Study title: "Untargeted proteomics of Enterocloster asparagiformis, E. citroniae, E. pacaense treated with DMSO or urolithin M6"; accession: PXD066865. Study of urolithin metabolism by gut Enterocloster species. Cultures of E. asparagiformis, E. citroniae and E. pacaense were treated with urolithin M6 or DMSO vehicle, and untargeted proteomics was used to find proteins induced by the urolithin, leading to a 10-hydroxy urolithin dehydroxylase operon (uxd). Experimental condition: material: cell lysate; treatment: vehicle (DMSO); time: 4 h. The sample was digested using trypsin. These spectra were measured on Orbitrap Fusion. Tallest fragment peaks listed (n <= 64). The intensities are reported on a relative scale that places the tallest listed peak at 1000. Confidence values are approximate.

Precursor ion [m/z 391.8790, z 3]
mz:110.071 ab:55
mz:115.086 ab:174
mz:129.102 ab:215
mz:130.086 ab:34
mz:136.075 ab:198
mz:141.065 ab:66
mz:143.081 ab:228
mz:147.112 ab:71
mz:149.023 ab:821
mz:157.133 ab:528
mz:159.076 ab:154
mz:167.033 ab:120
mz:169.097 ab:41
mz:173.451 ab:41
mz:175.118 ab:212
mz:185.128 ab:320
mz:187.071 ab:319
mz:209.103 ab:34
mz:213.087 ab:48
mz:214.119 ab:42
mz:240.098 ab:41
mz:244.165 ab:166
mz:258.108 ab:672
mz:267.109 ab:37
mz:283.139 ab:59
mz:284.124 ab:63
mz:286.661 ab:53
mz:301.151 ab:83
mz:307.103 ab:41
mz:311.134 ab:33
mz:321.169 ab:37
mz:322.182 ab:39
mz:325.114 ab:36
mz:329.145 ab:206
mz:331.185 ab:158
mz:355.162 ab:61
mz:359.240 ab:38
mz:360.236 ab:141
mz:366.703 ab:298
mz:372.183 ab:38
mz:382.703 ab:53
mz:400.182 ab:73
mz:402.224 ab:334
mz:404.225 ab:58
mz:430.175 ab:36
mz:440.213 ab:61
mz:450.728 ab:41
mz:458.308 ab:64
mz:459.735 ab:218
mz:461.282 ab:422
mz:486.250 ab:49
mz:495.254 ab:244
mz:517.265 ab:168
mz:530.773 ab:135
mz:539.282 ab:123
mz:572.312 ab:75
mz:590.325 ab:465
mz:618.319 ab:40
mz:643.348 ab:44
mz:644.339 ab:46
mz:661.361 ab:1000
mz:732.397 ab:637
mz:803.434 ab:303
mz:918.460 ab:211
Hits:
  LAADAAAETGKR 99%
Elemental formula: C48H84N16O18 | Precursor error: +0.2 ppm | Matched intensity: 72% | Bonds covered: 10 of 11 | Observed mass: 1172.615 Da | Stretches of unproven order: G10-K11
Interpreted peaks: [(115.09, "AA-CO internal"), (141.07, "TG-H2O internal"), (143.08, "AA internal"), (157.13, "a2+"), (159.08, "TG internal"), (175.12, "y1+"), (185.13, "b2+"), (187.07, "AD internal"), (214.12, "AAA internal"), (258.11, "AAD internal"), (286.66, "y5-H2O++"), (322.18, "y6-H2O++"), (329.15, "AADA internal"), (331.19, "y6++"), (360.24, "y3+"), (366.70, "y7++"), (402.22, "y8++"), (450.73, "y9-H2O++"), (459.74, "y9++"), (461.28, "y4+"), (486.25, "y10-H2O++"), (495.25, "y10++"), (530.77, "y11++"), (572.31, "y5-H2O+"), (590.33, "y5+"), (643.35, "y6-H2O+"), (644.34, "y6-NH3+"), (661.36, "y6+"), (732.40, "y7+"), (803.43, "y8+"), (918.46, "y9+")]